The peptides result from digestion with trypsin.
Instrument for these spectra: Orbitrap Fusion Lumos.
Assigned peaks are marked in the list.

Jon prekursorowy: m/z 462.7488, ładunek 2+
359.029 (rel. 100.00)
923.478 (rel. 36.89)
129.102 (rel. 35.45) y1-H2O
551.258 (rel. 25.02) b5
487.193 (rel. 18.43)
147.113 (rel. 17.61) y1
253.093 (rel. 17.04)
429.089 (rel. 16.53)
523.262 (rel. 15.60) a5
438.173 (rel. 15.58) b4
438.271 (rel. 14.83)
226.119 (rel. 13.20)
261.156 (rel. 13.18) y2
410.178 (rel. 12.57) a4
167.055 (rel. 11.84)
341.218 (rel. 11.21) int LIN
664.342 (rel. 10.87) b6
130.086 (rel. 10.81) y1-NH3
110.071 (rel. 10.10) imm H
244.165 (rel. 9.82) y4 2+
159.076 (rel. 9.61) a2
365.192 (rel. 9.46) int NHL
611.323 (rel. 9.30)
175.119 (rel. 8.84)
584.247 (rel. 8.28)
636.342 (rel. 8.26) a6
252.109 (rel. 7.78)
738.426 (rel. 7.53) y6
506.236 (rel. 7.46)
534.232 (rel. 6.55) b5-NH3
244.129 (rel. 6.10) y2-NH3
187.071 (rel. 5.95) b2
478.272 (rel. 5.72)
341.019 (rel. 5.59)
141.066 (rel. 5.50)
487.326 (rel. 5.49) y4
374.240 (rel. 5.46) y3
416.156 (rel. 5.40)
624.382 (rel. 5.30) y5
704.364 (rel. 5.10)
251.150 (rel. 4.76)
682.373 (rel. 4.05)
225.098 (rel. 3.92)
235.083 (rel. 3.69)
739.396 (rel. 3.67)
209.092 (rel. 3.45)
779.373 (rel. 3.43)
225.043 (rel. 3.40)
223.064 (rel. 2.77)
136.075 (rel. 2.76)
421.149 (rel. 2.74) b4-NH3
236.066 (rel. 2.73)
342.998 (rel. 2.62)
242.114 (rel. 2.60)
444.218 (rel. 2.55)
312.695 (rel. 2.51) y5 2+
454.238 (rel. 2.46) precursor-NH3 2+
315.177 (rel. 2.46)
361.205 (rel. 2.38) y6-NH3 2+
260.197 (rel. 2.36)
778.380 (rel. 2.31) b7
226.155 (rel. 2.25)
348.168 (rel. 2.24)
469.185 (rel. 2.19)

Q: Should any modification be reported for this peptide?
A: No, none to report.

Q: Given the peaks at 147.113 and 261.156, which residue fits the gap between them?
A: A difference of 114.043 is observed; it matches asparagine (N), residue mass 114.043.

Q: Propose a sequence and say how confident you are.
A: GENHLINK (99%)

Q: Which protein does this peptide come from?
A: Calreticulin (g.21893, A0A1B6H4I9, Cuerna arida), residues 200 to 207.

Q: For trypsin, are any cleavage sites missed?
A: None were missed.